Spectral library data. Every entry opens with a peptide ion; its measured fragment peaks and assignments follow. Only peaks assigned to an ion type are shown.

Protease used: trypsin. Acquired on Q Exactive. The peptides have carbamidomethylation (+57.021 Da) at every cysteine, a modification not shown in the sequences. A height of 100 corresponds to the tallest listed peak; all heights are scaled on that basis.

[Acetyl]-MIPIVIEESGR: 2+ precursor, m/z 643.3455
175.118/6 = y1
183.149/76 = int IP-CO
211.143/64 = int IP
310.212/33 = int PIV
319.173/8 = y3
500.277/10 = y9++
577.256/34 = y5
690.343/65 = y6
789.406/81 = y7
902.483/26 = y8
999.543/100 = y9
How sure: 0.99